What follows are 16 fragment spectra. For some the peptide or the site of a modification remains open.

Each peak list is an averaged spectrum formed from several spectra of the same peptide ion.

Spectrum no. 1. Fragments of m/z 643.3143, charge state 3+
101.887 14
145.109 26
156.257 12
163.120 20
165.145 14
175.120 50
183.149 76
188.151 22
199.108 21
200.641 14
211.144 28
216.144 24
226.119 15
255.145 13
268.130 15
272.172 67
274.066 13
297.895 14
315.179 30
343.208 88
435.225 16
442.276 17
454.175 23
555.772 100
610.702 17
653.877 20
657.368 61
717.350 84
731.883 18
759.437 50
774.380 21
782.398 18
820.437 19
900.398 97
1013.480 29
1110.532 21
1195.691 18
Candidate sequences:
1. (itraq4)-APTSTDTPIY(ph)SQVAPR, probability 98%
Fragment matches:
555.772,y9^2
900.398,y7
343.208,y3
717.350,b6
183.149,int(PI-CO)
272.172,y2
657.368,y6
175.120,y1
1013.480,y8
211.144,int(PI)
145.109,tag ion
216.144,b1
454.175,int(PIY(ph))
188.151,a1
199.108,int(PT)
1110.532,y9
442.276,y4
255.145,y2-NH3

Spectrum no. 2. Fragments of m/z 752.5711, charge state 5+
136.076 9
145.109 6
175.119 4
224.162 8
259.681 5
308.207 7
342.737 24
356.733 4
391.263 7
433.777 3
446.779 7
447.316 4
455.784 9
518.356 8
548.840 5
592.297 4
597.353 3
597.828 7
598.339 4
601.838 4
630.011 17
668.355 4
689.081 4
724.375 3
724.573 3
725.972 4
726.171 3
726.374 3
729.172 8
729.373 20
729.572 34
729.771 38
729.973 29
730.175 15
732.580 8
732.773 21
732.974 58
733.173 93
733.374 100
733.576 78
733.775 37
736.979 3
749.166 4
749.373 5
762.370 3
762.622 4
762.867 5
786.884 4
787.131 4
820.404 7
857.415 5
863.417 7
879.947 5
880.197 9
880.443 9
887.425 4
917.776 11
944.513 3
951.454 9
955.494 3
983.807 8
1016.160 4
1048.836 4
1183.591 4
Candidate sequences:
1. (itraq4)-TK(itraq4)PPPTYES(ph)EEEDK(itraq4)C(cam)K(itraq4)PMSYEEK(itraq4)R, probability 70%
2. (itraq4)-TK(itraq4)PPPT(ph)YESEEEDK(itraq4)C(cam)K(itraq4)PMSYEEK(itraq4)R, probability 10%
3. (itraq4)-TK(itraq4)PPPTY(ph)ESEEEDK(itraq4)C(cam)K(itraq4)PMSYEEK(itraq4)R, probability 10%
Positional isomers that this scan does not fully resolve.
Fragment matches (best match):
733.374,precursor-H3PO4^5 13C2
733.173,precursor-H3PO4^5 13C
733.576,precursor-H3PO4^5 13C3
732.974,precursor-H3PO4^5
630.011,y11^3
136.076,Y immonium
455.784,b6^2
224.162,y2^2
518.356,b2
446.779,b6-H2O^2
308.207,b3^2
145.109,tag ion
749.373,precursor-NH3^5 13C
259.681,b2^2
1183.591,y8
668.355,y12^3
447.316,y2
592.297,y8^2
356.733,b4^2
887.425,b13-H3PO4^2
175.119,y1
749.166,precursor-NH3^5
601.838,b8^2
944.513,y11^2
955.494,y6

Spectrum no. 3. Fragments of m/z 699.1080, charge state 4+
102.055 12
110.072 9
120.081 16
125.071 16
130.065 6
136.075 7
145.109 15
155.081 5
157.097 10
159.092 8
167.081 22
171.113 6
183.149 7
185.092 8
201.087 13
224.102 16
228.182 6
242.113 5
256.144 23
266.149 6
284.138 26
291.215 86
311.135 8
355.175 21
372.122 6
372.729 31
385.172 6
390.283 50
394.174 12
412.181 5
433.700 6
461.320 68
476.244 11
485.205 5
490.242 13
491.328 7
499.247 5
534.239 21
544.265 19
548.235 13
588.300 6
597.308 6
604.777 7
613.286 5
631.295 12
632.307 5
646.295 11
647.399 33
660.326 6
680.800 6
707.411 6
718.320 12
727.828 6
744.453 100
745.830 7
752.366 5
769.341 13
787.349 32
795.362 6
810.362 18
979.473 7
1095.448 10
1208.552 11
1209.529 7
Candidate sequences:
1. (itraq4)-FHDSSS(ph)PLLTSGPSVAELPWAVK(itraq4), probability 95%
Fragment matches:
744.453,y5
291.215,y1
461.320,y3
390.283,y2
647.399,y4
787.349,b6-H3PO4
372.729,y5^2
284.138,int(PW)
256.144,int(PW-CO)
167.081,int(PS-H2O)
355.175,int(PWA)
544.265,b3
810.362,b14-H2O^2
120.081,F immonium
224.102,int(SGP-H2O)
145.109,tag ion
548.235,b8^2
201.087,int(AE)
631.295,b4
102.055,E immonium
394.174,b6-H3PO4^2
646.295,b10-H2O^2
1208.552,b9
157.097,int(PS-CO)
110.072,H immonium
185.092,int(PS)
159.092,W immonium
604.777,b9^2
171.113,int(VA)
632.307,b4 13C
613.286,b4-H2O
499.247,b8-H3PO4^2
242.113,int(SGP)
155.081,int(GP)

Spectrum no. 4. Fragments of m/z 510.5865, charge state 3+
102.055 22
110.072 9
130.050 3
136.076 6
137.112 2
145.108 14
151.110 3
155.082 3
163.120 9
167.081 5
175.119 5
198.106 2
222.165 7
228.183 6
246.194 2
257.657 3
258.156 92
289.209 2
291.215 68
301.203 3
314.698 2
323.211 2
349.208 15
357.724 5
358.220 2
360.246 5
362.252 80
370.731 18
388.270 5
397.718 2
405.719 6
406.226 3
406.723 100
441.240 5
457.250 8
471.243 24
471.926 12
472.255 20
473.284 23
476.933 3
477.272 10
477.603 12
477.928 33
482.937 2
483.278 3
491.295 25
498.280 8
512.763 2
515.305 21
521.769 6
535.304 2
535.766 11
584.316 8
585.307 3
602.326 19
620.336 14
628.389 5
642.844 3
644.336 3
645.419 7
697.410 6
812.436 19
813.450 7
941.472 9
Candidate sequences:
1. (itraq4)-RVDLS(ph)DEEAK(itraq4), probability 99%
Fragment matches:
406.723,b6-H3PO4^2
258.156,b3^2
362.252,y2
291.215,y1
477.928,precursor-H3PO4^3
491.295,y3
471.243,b7-H3PO4^2
473.284,y3-H2O
102.055,E immonium
515.305,b3
812.436,b6-H3PO4
602.326,y4-H2O
349.208,b5-H3PO4^2
145.108,tag ion
620.336,y4
535.766,b8-H3PO4^2
941.472,b7-H3PO4
498.280,b3-NH3
813.450,b6-H3PO4 13C
697.410,b5-H3PO4
628.389,b4
151.110,b1^2
314.698,b4^2

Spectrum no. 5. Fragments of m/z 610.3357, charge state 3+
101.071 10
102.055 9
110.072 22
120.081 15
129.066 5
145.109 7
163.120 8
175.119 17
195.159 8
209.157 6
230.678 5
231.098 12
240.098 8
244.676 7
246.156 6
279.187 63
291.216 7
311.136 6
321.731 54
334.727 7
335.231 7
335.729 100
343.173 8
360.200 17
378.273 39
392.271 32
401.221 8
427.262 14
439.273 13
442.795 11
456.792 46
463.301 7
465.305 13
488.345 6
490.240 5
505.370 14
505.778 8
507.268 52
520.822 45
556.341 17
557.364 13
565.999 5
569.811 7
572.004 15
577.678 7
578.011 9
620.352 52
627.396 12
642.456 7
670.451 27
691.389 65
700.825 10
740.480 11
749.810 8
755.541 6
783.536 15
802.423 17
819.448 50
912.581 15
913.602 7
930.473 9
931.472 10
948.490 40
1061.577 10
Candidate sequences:
1. (itraq4)-K(itraq4)AS(ph)LLEQALFNAR, probability 99%
Fragment matches:
335.729,b4-H3PO4^2
691.389,y6
279.187,b3-H3PO4^2
507.268,y4
620.352,y5
819.448,y7
456.792,b6-H3PO4^2
520.822,b7-H3PO4^2
948.490,y8
392.271,b5-H3PO4^2
670.451,b4-H3PO4
802.423,y7-NH3
360.200,y3
175.119,y1
556.341,b8-H3PO4^2
120.081,F immonium
912.581,b6-H3PO4
783.536,b5-H3PO4
557.364,b3-H3PO4
101.071,Q immonium
1061.577,y9
931.472,y8-NH3
102.055,E immonium
578.011,precursor-H3PO4^3 13C
930.473,y8-H2O
343.173,y3-NH3
505.778,b6^2
569.811,b7^2
145.109,tag ion
577.678,precursor-H3PO4^3
244.676,b2^2
209.157,b1^2
246.156,y2
488.345,b2
490.240,y4-NH3

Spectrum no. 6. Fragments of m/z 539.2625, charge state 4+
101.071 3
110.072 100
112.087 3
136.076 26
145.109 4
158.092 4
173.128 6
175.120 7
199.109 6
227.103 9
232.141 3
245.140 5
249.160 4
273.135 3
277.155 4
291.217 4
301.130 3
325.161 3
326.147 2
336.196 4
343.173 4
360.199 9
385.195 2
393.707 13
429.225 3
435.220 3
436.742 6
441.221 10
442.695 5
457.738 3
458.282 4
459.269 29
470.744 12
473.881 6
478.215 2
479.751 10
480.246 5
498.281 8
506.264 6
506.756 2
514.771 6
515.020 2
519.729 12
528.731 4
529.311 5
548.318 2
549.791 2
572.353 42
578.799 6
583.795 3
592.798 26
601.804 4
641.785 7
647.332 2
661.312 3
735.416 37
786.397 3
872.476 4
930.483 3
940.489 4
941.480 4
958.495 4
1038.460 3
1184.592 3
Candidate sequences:
1. (itraq4)-MGRLS(ph)DATPEHYLVQGR, probability 99%
Fragment matches:
110.072,H immonium
572.353,y5
735.416,y6
459.269,y4
592.798,b10-H3PO4^2
136.076,Y immonium
393.707,b6-H3PO4^2
519.729,b8-H2O^2
479.751,b8-H3PO4^2
227.103,int(PE)
360.199,y3
641.785,b10^2
175.120,y1
473.881,b11^3
514.771,precursor-H3PO4^4
436.742,y7^2
199.109,int(TP)
480.246,b8-H3PO4^2 13C
442.695,b6^2
245.140,b3^2
336.196,b5-H3PO4^2
872.476,y7
958.495,b8-H3PO4
249.160,int(YL-CO)
145.109,tag ion
158.092,y1-NH3
277.155,int(YL)
343.173,y3-NH3
941.480,b16-H3PO4^2
232.141,y2
1184.592,b10-H3PO4
101.071,Q immonium
273.135,int(HY-CO)
429.225,b7-H3PO4^2
1038.460,b8-H2O
112.087,R-NH3 immonium
301.130,int(HY)
549.791,y9^2
478.215,b7^2
515.020,precursor-H3PO4^4 13C

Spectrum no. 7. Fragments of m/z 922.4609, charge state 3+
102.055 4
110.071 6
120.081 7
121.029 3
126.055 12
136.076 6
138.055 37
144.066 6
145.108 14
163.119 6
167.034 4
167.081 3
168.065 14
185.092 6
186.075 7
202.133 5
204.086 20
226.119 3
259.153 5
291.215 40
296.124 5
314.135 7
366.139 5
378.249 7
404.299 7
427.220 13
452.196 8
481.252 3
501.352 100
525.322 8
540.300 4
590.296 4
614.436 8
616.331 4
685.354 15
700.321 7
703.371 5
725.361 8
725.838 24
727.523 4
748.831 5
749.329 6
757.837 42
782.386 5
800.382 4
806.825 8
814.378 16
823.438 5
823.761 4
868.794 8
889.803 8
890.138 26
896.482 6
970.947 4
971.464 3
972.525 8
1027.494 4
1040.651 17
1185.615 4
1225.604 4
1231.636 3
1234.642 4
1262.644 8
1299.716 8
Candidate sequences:
1. (itraq4)-NSYS(ph)GM(ox)K(itraq4)SEEDIPSELIPLK(itraq4), probability 35%
2. (itraq4)-NS(ph)YSGM(ox)K(itraq4)SEEDIPSELIPLK(itraq4), probability 30%
3. (itraq4)-NSYSGM(ox)K(itraq4)S(ph)EEDIPSELIPLK(itraq4), probability 25%
Positional isomers that this scan does not fully resolve.
Fragment matches (best match):
501.352,y3
757.837,b11-H3PO4^2
291.215,y1
1040.651,y8
814.378,b12-H3PO4^2
145.108,tag ion
427.220,int(IPSE)
889.803,precursor-H3PO4^3
806.825,b11^2
614.436,y4
314.135,int(PSE)
404.299,y2
700.321,b10-H3PO4^2
185.092,int(PS)
136.076,Y immonium
259.153,b1
296.124,int(PSE-H2O)
970.947,b15-H3PO4^2
1027.494,b16-H3PO4^2
102.055,E immonium
727.523,y5
540.300,int(PSELI)
971.464,b15-H3PO4^2 13C
167.081,int(PS-H2O)
481.252,a3

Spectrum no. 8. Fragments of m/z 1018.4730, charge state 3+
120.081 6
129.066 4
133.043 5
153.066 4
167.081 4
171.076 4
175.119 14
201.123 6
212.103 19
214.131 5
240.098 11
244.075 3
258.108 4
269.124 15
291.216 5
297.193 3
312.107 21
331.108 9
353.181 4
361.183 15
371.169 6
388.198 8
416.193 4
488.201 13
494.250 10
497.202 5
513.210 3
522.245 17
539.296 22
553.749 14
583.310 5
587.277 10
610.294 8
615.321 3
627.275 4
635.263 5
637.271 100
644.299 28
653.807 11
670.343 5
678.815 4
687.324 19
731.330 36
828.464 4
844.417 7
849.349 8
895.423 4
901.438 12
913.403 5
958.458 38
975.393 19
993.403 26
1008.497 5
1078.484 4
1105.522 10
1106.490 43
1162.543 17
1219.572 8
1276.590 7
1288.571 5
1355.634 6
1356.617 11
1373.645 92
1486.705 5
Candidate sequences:
1. (itraq4)-S(ph)PLDPDSGLLSC(cam)TLPNGFGGLSGPEGER, probability 99%
Fragment matches:
637.271,b4
1373.645,y14
1106.490,b9
958.458,y10
731.330,y7
644.299,y6
993.403,b8
539.296,b4-H3PO4
312.107,b1
687.324,y14^2
212.103,int(PN)
975.393,b8-H2O
1162.543,y12
522.245,b3
361.183,y3
269.124,int(PNG)
175.119,y1
901.438,y9
1356.617,y14-NH3
587.277,y5
494.250,a3
1105.522,y11
1219.572,b10
849.349,b6
1276.590,y13
844.417,y8
1355.634,y14-H2O
120.081,F immonium
201.123,int(LS)
583.310,int(PDSGLL)
133.043,C(cam) immonium
678.815,y14-NH3^2
416.193,int(PNGF)
1078.484,a9
627.275,y6-NH3
895.423,b8-H3PO4

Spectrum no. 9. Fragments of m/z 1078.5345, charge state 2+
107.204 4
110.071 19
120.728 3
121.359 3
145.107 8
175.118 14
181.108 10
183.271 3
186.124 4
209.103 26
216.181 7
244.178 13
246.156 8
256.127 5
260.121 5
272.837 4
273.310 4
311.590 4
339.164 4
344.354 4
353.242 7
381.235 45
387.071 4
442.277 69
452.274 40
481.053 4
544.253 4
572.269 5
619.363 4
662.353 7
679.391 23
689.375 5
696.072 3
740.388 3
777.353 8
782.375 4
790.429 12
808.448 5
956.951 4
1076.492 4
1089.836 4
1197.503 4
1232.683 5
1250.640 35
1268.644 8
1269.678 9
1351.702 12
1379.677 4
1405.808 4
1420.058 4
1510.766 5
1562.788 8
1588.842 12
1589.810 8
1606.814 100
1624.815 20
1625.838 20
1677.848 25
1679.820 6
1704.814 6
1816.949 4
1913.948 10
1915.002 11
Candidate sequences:
1. (itraq4)-VHAPSATPSTSAQPAS(ph)PVAR, probability 90%
Fragment matches:
1606.814,y17-H3PO4
442.277,y4
381.235,b2
452.274,b3
1250.640,y13-H3PO4
209.103,int(HA)
1677.848,y18-H3PO4
679.391,y7-H3PO4
110.071,H immonium
175.118,y1
244.178,b1
790.429,b7-H2O
1351.702,y14-H3PO4
181.108,int(HA-CO)
145.107,tag ion
246.156,y2
777.353,y7
216.181,a1
353.242,a2
1704.814,y17
689.375,b6-H2O
572.269,int(PSTSAQ)
808.448,b7
256.127,int(APS)
260.121,int(SAT)
1379.677,b13
956.951,y19^2

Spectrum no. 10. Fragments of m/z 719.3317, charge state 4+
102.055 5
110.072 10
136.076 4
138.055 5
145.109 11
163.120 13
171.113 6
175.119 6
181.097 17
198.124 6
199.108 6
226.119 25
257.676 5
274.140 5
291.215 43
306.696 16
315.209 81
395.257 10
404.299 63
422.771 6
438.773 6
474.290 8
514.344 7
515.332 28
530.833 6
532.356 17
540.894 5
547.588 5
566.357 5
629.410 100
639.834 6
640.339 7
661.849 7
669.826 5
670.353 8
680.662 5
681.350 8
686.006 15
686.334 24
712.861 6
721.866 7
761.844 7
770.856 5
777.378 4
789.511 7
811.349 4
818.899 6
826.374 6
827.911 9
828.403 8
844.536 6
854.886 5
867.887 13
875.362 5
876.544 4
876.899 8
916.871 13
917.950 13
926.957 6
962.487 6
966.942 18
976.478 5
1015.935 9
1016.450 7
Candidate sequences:
1. (itraq4)-RK(itraq4)RDS(ph)ES(ph)ESDET(ph)PTVPQLK(itraq4), probability 45%
2. (itraq4)-RK(itraq4)RDS(ph)ES(ph)ES(ph)DETPTVPQLK(itraq4), probability 15%
3. (itraq4)-RK(itraq4)RDSES(ph)ES(ph)DET(ph)PTVPQLK(itraq4), probability 15%
4. (itraq4)-RK(itraq4)RDS(ph)ESES(ph)DET(ph)PTVPQLK(itraq4), probability 5%
Positional isomers that this scan does not fully resolve.
Fragment matches (best match):
629.410,y4
315.209,y4^2
404.299,y2
291.215,y1
515.332,y3-NH3
226.119,int(PQ)
181.097,int(PT-H2O)
532.356,y3
306.696,y4-NH3^2
145.109,tag ion
514.344,y3-H2O
171.113,int(PT-CO)
844.536,b4
199.108,int(PT)
198.124,int(PQ-CO)
422.771,b4^2
770.856,b10-H3PO4^2
102.055,E immonium
669.826,b8-H3PO4^2
875.362,b11-H2O^2

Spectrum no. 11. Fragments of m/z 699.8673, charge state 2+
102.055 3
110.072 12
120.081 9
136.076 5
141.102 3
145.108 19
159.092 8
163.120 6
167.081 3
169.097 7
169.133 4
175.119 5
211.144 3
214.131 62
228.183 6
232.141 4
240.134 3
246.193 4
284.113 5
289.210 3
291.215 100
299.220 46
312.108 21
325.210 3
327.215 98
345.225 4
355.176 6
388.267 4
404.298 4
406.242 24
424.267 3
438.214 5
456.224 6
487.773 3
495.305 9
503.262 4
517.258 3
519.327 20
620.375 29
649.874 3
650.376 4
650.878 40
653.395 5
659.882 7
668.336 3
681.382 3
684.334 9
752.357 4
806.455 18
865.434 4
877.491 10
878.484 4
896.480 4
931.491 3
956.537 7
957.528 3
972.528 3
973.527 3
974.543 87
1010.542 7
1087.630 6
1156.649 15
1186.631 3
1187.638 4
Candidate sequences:
1. (itraq4)-S(ph)IPAWTLDK(itraq4), probability 99%
Fragment matches:
291.215,y1
327.215,b2-H3PO4
974.543,y7
650.878,precursor-H3PO4^2
620.375,y4
406.242,y2
312.108,b1
519.327,y3
145.108,tag ion
806.455,y5
877.491,y6
684.334,int(PAWTLD)
495.305,b4-H3PO4
159.092,W immonium
1010.542,b8-H3PO4
169.097,int(PA)
956.537,y7-H2O
1087.630,y8
355.176,int(PAW)
456.224,int(PAWT)
284.113,a1
878.484,y6 13C
487.773,y7^2
211.144,int(IP)
141.102,int(PA-CO)
681.382,b5-H3PO4
424.267,b3-H3PO4
957.528,y7-H2O 13C

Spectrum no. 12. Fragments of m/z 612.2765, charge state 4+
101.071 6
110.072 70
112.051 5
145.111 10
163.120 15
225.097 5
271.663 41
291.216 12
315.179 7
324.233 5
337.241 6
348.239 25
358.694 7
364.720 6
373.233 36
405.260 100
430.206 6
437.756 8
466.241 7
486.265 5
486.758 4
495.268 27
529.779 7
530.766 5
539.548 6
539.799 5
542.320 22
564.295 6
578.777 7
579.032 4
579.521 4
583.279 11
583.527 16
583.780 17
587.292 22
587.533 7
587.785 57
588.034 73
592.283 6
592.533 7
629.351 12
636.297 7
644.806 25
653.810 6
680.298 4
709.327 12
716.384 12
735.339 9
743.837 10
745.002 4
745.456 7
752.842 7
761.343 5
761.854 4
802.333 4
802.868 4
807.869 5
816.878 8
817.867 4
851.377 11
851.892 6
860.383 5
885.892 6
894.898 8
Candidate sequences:
1. (itraq4)-GRK(itraq4)DEDS(ph)DDESQSSHGGK(itraq4), probability 99%
Fragment matches:
405.260,y3
588.034,precursor-H3PO4^4 13C
110.072,H immonium
587.785,precursor-H3PO4^4
271.663,y4^2
373.233,b4^2
495.268,b6^2
348.239,y2
644.806,b9-H3PO4^2
542.320,y4
587.292,b8-H3PO4^2
629.351,y5
291.216,y1
716.384,y6
709.327,b10-H3PO4^2
145.111,tag ion
437.756,b5^2
816.878,b12-H3PO4^2
752.842,b11-H3PO4^2
745.456,b4
466.241,y8^2
529.779,b7-H3PO4^2
315.179,y5^2
358.694,y6^2
101.071,Q immonium
364.720,b4-NH3^2
530.766,y9^2
860.383,b13-H3PO4^2
225.097,int(SH)
486.265,b6-H2O^2
802.333,y14-H3PO4^2
680.298,y12-H3PO4^2
486.758,b6-NH3^2

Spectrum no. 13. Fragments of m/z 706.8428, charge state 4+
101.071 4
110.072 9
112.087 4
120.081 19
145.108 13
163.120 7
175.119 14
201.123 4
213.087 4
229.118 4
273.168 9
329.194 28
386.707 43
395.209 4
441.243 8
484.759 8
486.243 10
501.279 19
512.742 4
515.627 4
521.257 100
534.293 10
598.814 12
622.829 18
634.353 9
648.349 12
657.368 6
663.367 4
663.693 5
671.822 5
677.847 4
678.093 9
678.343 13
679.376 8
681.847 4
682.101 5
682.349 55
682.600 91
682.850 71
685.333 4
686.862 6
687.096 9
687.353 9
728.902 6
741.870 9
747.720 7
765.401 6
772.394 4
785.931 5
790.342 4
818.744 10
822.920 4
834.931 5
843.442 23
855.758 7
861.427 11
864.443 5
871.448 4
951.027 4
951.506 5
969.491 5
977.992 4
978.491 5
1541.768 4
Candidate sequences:
1. (itraq4)-QS(ph)GSFRVLQDLVNDGPDDRPAGTR, probability 70%
2. (itraq4)-QSGS(ph)FRVLQDLVNDGPDDRPAGTR, probability 25%
Positional isomers that this scan does not fully resolve.
Fragment matches (best match):
521.257,y10^2
682.600,precursor-H3PO4^4 13C
682.850,precursor-H3PO4^4 13C2
682.349,precursor-H3PO4^4
386.707,y7^2
329.194,y6^2
843.442,b14-H3PO4^2
120.081,F immonium
501.279,y5
622.829,b10-H3PO4^2
175.119,y1
145.108,tag ion
486.243,b4-H3PO4
741.870,y14^2
273.168,b1
679.376,b11-H3PO4^2
747.720,y20^3
728.902,b12-H3PO4^2
978.491,b17-H3PO4^2 13C
671.822,b10^2
785.931,b13-H3PO4^2
395.209,b6-H3PO4^2
229.118,int(DL)
512.742,y10-NH3^2
977.992,b17-H3PO4^2
685.333,y13^2
201.123,int(DL-CO)
101.071,Q immonium
112.087,R-NH3 immonium
213.087,int(PD)

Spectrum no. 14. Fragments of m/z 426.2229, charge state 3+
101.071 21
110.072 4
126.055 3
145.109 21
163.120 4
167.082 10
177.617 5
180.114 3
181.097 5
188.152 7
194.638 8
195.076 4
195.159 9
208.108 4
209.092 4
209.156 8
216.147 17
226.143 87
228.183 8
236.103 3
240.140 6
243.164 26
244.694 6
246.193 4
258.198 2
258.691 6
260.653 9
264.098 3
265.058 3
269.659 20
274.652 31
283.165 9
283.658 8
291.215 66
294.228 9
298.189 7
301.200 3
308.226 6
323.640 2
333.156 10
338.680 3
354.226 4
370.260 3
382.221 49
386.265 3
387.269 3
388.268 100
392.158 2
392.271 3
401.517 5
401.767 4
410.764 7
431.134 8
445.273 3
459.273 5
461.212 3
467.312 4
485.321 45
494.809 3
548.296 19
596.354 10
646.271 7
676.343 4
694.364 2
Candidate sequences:
1. (itraq4)-APS(ph)PSQPPK(itraq4), probability 98%
Fragment matches:
388.268,y2
291.215,y1
382.221,b3-H3PO4
485.321,y3
243.164,y3^2
145.109,tag ion
101.071,Q immonium
216.147,b1
596.354,y4-NH3
194.638,y2^2
188.152,a1
646.271,b5-H2O
467.312,y3-H2O
370.260,y2-H2O
265.058,int(PS(ph))
694.364,b6-H3PO4

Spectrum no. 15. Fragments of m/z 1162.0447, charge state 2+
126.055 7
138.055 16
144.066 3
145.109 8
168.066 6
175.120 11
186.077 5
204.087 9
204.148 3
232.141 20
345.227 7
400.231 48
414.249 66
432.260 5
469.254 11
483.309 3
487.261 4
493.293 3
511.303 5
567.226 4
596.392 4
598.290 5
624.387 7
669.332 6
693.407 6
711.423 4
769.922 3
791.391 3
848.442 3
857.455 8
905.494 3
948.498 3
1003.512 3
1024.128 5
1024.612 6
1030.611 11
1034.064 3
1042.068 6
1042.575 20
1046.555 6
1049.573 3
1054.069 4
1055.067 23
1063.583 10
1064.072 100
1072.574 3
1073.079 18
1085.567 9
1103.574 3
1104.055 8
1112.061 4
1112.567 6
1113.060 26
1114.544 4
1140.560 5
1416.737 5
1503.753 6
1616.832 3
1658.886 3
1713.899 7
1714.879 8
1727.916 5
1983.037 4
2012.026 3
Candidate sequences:
1. (itraq4)-SLS(ph)PLSGTTDTK(itraq4)AES(ph)PAGR, probability 98%
Fragment matches:
414.249,b3-H3PO4
400.231,y4
1113.060,precursor-H3PO4^2
1042.575,y9-H3PO4
232.141,b1
469.254,y5-H3PO4
175.120,y1
1085.567,b10-H3PO4
857.455,y16-H3PO4^2
1714.879,y16-H3PO4 13C
145.109,tag ion
624.387,b5-H3PO4
1713.899,y16-H3PO4
345.227,b2
669.332,y7-H3PO4
1503.753,y14-H3PO4
1140.560,y9
1416.737,y13-H3PO4
511.303,b4-H3PO4
598.290,y6-H3PO4
711.423,b6-H3PO4
567.226,y5
791.391,b6-H2O
204.148,a1
1616.832,y15-H3PO4
1658.886,b14-H3PO4

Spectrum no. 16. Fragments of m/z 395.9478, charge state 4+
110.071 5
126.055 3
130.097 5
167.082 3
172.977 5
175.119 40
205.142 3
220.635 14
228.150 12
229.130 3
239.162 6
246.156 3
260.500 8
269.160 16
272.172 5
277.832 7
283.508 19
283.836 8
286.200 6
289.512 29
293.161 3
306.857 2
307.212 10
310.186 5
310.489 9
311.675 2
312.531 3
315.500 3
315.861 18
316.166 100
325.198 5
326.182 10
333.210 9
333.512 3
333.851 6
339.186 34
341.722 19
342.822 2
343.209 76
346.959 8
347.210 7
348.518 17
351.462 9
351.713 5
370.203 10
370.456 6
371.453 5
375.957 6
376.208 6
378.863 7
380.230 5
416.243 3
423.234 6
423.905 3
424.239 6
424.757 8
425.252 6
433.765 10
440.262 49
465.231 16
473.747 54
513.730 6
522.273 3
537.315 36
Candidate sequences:
1. (itraq4)-RRRS(ph)PS(ph)PPPAR, probability 99%
Fragment matches:
343.209,y3
473.747,b6-H3PO4^2
440.262,y4
175.119,y1
537.315,y5
341.722,b4-H3PO4^2
269.160,y5^2
220.635,y4^2
228.150,y2-H2O
307.212,b3^2
326.182,y3-NH3
513.730,b6-H2O^2
423.234,y4-NH3
325.198,y3-H2O
371.453,precursor-H3PO4^4
246.156,y2
293.161,b5^3
522.273,b7-H3PO4^2
205.142,b3^3
229.130,y2-NH3

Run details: The sample is from Mus musculus. The technique used to fragment the peptides was HCD.